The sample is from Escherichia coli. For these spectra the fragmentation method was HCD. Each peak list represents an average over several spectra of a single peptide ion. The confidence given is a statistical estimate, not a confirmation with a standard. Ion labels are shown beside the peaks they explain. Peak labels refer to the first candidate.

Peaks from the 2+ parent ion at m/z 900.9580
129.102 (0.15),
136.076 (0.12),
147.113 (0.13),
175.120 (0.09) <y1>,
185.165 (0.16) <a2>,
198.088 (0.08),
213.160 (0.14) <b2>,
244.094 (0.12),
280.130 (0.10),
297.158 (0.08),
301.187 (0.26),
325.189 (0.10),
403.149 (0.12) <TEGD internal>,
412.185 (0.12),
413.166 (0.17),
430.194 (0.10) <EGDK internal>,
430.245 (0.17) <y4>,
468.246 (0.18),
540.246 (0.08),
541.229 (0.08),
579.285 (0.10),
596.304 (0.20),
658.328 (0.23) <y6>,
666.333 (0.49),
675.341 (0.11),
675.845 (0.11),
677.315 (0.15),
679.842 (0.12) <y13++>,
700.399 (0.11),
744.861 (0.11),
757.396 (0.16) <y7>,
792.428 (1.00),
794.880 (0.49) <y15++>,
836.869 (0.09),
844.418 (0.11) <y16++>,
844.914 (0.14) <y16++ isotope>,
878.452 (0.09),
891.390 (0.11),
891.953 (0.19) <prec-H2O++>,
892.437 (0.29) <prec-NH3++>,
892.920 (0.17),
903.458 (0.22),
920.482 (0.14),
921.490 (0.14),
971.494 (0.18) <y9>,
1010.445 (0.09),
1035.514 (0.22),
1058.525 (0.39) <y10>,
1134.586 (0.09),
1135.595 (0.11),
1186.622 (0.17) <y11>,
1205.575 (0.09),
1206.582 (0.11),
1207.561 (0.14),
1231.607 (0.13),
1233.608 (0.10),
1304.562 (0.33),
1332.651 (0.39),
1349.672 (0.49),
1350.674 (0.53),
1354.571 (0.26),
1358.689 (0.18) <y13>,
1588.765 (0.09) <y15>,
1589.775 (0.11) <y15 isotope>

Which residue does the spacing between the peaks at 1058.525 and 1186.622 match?
The separation is 128.097, consistent with lysine (K) at residue mass 128.095.

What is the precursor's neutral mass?
1799.901 Da, where the mass equals 2 times (m/z − 1.00728).

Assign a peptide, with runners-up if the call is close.
  IVTEGDKSS(fo)VVNNPTGR | very likely, 95%

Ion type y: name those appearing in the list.
y1, y4, y6, y7, y9, y10, y11, y13, y15 and y16.

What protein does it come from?
Stationary-phase-induced ribosome-associated protein (sra, P68191), residues 23 to 39.